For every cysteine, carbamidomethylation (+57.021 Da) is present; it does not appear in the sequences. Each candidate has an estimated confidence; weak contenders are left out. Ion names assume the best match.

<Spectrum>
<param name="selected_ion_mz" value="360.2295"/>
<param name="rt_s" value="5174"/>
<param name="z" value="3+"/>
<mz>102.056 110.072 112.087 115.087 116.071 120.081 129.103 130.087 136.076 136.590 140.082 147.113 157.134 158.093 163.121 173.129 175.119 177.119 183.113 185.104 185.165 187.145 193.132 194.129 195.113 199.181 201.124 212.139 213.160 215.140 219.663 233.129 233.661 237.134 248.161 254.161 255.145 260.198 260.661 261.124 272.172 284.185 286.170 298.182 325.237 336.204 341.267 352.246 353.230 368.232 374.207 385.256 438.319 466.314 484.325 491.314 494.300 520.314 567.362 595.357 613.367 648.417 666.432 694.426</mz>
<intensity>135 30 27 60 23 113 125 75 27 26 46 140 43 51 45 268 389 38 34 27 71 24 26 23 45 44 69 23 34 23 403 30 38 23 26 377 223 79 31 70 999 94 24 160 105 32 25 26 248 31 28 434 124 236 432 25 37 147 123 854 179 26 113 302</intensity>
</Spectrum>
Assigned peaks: {"y1 +R": 175.119, "y2 +P": 272.172, "y2 2+": 136.590, "y3 +L": 385.256, "y3 2+": 193.132, "y4 +V": 484.325, "y5 +E": 613.367, "y8 2+ +RVI": 491.314, "b2 +PR": 254.161, "b3 +V": 353.230, "b3 2+": 177.119, "b4 +I": 466.314, "b4 2+": 233.661, "b5 +E": 595.357, "b5 2+": 298.182, "b6 +V": 694.426, "y1-NH3": 158.093, "y2-NH3": 255.145, "y3-NH3": 368.232, "b2-NH3": 237.134, "b3-NH3": 336.204, "a3": 325.237, "a4": 438.319, "a5": 567.362, "a6": 666.432, "int. VI-CO": 185.165, "int. VI": 213.160, "imm(E)": 102.056, "imm(R-NH3)": 112.087}
Interpretation: PRVIEVLPR
Conf.: 0.99
Calculated monoisotopic mass: 1077.6659 Da | Error: +0.7 ppm | Protein: Selenide, water dikinase 2 (SEPHS2, Q99611) | Species: Homo sapiens | Measured neutral mass: 1077.667 Da | Residues the ladder does not order: none

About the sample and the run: In terms of species, the sample is from Homo sapiens. The sample: method: Q Exactive, LC-MS/MS. Peptides were produced with trypsin as the protease. MS2 fragmentation method: HCD.